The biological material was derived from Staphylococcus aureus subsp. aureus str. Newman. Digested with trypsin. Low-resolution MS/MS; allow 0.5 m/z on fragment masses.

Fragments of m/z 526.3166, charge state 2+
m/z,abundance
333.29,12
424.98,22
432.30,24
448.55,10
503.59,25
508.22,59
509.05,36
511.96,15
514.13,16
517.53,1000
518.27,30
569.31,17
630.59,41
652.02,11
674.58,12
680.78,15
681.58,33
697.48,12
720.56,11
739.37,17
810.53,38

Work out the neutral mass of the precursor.
Taking the proton mass 1.00728 off the m/z and then multiplying by 2 gives 1050.619 Da.

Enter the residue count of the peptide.
Residues: 9.

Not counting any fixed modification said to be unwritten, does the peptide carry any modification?
Nope.

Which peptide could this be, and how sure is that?
QILQHLATK
Confidence: secure
Competing matches: n/a

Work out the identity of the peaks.
y4 = 432.30; y7 = 810.53; p-H2O++ = 517.53

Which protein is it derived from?
UvrB/UvrC motif domain protein (NWMN_0485, A0A0H3K763), residues 37 to 45.

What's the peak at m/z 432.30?
m/z 432.30 is labelled y4, which refers to the last 4 residues (LATK), charge 1+.

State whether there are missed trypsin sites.
No.